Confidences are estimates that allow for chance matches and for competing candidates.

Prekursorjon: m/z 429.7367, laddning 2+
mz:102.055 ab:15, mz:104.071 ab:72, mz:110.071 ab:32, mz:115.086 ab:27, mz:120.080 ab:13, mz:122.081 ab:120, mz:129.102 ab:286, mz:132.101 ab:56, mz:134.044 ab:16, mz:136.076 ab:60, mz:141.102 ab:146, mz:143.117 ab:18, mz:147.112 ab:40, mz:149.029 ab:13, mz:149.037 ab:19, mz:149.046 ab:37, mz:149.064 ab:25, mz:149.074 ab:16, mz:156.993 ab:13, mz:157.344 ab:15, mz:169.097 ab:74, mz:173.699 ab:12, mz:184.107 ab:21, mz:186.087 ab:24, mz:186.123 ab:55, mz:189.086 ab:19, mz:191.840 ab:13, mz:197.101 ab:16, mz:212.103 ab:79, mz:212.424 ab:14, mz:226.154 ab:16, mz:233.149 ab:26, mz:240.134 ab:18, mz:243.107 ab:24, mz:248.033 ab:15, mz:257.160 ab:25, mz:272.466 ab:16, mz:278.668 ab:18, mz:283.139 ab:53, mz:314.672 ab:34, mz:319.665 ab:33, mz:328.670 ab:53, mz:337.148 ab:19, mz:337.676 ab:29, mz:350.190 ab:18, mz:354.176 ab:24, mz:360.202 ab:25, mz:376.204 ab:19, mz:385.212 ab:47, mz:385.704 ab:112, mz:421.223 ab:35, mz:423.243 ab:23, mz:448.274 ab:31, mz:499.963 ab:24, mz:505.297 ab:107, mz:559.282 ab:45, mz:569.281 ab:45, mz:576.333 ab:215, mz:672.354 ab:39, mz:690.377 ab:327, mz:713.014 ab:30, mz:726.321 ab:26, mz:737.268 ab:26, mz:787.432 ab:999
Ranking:
#1 APNAGKSTL, probability 0.99
Mods: none | Elemental formula: C36H63N11O13 | Cleavages seen: 7 of 8 | Protein's organism: Homo sapiens | Precursor neutral mass: 857.459 Da
Matched peaks: 787.432 (y8+) | 690.377 (y7+) | 576.333 (y6+) | 141.102 (a2+) | 385.704 (y8-NH3++) | 505.297 (y5+) | 212.103 (PN internal) | 169.097 (b2+) | 132.101 (y1+) | 186.123 (GK internal) | 283.139 (b3+) | 385.212 (y8-H2O++) | 421.223 (p-NH3++) | 448.274 (y4+) | 233.149 (y2+) | 257.160 (AGK internal) | 354.176 (b4+) | 186.087 (NA internal) | 243.107 (NAG internal) | 184.107 (PN-CO internal) | 189.086 (ST internal) | 337.148 (b4-NH3+)

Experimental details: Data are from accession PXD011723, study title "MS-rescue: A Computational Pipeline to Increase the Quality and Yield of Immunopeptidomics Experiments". The sample was taken from Homo sapiens. The analysis was done without digesting the sample with a protease. Source instrument: Orbitrap Fusion Lumos.